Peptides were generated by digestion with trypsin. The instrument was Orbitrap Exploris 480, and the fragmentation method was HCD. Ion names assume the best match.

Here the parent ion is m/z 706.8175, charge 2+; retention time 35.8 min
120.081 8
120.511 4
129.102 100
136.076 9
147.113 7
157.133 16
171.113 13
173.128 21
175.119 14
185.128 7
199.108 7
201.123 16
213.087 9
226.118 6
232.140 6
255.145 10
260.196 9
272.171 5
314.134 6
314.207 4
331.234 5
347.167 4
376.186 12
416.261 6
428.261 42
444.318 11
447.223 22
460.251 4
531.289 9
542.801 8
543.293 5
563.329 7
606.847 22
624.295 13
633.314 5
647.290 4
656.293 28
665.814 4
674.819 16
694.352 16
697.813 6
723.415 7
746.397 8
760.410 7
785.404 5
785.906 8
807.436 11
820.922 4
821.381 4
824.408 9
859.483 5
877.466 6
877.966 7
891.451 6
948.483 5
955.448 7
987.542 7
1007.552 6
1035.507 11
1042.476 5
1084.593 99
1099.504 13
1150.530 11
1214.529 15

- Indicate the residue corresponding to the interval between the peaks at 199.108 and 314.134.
  The peaks are 115.026 apart, matching aspartate (D) with residue mass 115.027.

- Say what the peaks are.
  y1 +R (175.119); y4 +GAL (416.261); y5 +F (563.329); y7 +NM(ox) (824.408); y8 +M (955.448); y9 +S (1042.476); y10 +G (1099.504); y11 +D (1214.529); y12^2 +P (656.293); b2 +TP (199.108); b3 +D (314.134); y7-CH4SO (760.410); y8-CH4SO (891.451); y10-CH4SO (1035.507); y11-CH4SO (1150.530); y12-CH4SO^2 (624.295); y12-H2O^2 (647.290); a2 (171.113); prec-CH4SO^2 (674.819); prec-H2O^2 (697.813); F immonium (120.081)

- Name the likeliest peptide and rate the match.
  TPDGSMNM(ox)FGALR 0.95

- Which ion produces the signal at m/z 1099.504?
  Identity of m/z 1099.504: y10 - the last 10 residues (GSMNMFGALR), charge 1+.